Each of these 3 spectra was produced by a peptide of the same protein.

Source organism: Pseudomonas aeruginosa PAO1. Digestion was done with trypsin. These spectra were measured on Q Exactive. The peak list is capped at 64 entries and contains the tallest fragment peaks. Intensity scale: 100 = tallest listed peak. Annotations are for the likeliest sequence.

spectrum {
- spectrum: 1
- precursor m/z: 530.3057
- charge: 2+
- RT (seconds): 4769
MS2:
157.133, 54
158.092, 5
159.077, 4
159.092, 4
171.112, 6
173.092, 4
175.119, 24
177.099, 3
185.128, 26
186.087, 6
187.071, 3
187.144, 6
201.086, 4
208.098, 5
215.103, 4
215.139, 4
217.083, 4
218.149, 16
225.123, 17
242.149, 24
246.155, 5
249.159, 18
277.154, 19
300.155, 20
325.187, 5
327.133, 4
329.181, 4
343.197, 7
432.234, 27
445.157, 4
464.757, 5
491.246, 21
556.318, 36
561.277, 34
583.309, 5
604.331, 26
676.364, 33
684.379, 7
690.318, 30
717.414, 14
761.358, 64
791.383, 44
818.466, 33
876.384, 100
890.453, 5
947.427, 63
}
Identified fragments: 218.149 -> y2; 225.123 -> b2-NH3; 242.149 -> b2; 325.187 -> b3-H2O; 329.181 -> y3-H2O; 343.197 -> b3; 464.757 -> y9-H2O++; 491.246 -> y5; 604.331 -> y6; 717.414 -> y7; 818.466 -> y8
Top candidate: LQTLLGSEAK
How sure: almost certain, 99%
Probable second peptide in the scan: LADAEEWAR [z=2] - 175.119 -> y1; 185.128 -> b2; 246.155 -> y2; 300.155 -> b3; 432.234 -> y3; 561.277 -> y4; 690.318 -> y5; 761.358 -> y6; 876.384 -> y7; 947.427 -> y8

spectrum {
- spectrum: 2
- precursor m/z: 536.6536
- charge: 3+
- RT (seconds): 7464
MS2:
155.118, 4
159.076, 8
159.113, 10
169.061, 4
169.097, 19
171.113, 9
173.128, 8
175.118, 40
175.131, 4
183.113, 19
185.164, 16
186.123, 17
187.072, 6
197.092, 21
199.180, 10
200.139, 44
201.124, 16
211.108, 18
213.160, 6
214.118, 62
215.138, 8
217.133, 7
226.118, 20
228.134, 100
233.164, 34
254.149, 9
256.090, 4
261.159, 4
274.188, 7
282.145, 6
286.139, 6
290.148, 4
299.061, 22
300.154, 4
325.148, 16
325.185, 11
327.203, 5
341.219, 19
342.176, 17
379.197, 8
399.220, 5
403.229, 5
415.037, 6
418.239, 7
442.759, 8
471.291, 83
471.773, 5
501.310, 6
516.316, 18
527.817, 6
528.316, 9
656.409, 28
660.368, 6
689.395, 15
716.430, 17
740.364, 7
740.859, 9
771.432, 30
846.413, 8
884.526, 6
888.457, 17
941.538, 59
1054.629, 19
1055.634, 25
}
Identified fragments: 186.123 -> a2; 197.092 -> b2-NH3; 214.118 -> b2; 286.139 -> internal GLD; 325.185 -> internal PQV; 327.203 -> b3; 341.219 -> internal LNI; 342.176 -> internal NLN; 399.220 -> internal IGLD; 442.759 -> y8++; 471.291 -> y4; 527.817 -> y10++; 656.409 -> y6; 689.395 -> y13-NH3++; 771.432 -> y7; 884.526 -> y8; 941.538 -> y9; 1054.629 -> y10; 1055.634 -> y10 isotope
Top candidate: VNLNIIGLDGKPQVK
How sure: almost certain, 99%

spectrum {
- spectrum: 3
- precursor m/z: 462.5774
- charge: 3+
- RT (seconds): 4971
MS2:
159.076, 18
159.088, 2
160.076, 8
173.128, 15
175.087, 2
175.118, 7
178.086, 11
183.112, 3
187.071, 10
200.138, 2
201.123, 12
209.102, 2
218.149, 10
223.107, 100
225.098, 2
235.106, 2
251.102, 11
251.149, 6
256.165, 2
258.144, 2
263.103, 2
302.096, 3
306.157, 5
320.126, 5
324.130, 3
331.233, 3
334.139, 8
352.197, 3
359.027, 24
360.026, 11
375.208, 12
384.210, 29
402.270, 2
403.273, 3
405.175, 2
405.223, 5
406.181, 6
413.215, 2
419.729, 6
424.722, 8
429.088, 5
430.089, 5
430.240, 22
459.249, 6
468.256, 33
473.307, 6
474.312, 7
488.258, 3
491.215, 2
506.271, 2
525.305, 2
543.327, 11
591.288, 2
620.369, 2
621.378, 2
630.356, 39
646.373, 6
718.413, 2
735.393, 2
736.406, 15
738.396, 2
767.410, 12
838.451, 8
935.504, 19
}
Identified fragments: 159.076 -> internal SA; 173.128 -> internal SL-CO; 175.118 -> y1; 183.112 -> internal SL-H2O; 201.123 -> internal SL; 209.102 -> internal AH; 223.107 -> a2; 225.098 -> internal HS; 251.102 -> b2; 306.157 -> internal PAH; 320.126 -> b3-H2O; 375.208 -> y7-H2O++; 384.210 -> y7++; 413.215 -> y4-NH3; 419.729 -> y8++; 430.240 -> y4; 459.249 -> y9-H2O++; 468.256 -> y9++; 506.271 -> internal PAHSL; 543.327 -> y5; 630.356 -> y6; 767.410 -> y7; 838.451 -> y8; 935.504 -> y9
Top candidate: SYSLPAHSLPSAR
How sure: almost certain, 99%
Probable second peptide in the scan: GEDFAALAK [z=2] - 187.071 -> b2; 218.149 -> y2; 302.096 -> b3; 331.233 -> y3; 402.270 -> y4; 473.307 -> y5

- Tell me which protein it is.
  DNA topoisomerase 4 subunit A (parC, Q9HUK1).

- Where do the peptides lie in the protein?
  VNLNIIGLDGKPQVK (334-348), LQTLLGSEAK (454-463), SYSLPAHSLPSAR (559-571).

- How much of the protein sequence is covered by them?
  The coverage comes to 38 of 754 residues, or 5%.